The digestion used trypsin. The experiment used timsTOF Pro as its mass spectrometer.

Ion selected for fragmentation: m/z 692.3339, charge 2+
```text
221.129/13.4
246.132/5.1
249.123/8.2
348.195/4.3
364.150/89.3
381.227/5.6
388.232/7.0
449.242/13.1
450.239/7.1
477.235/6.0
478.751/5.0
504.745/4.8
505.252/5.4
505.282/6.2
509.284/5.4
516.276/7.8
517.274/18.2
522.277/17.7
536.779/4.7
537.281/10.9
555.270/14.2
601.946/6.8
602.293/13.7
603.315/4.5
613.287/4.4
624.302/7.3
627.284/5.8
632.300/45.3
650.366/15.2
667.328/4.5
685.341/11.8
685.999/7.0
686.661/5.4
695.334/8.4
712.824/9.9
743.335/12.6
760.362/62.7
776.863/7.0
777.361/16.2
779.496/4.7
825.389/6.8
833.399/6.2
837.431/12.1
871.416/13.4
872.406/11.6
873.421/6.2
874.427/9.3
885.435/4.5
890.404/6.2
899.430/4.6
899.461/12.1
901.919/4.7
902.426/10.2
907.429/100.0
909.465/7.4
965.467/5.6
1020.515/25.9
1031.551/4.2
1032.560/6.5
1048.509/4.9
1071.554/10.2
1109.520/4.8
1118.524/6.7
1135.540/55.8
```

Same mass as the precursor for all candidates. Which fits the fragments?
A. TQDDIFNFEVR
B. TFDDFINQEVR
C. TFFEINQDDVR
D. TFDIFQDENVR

Chosen: D (TFDIFQDENVR).

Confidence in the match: 99%
Peak annotations:
ion	m/z
a(2)	221.129
b(2)	249.123
b(3)	364.150
y(3)	388.232
a(4)	449.242
b(4)	477.235
y(4)	517.274
b(5)	624.302
y(5)	632.300
y(6)-NH3	743.335
y(6)	760.362
y(7)-NH3	890.404
y(7)	907.429
y(8)	1020.515
y(9)-NH3	1118.524
y(9)	1135.540
Probably co-isolated: GTLHQIAEDTHWYPFMK, charge 3, m/z 692.00; its peaks: y(4) 522.277, b(5) 537.281, b(6) 650.366, y(5) 685.341, y(6) 871.416, b(9) 965.467, y(8) 1109.520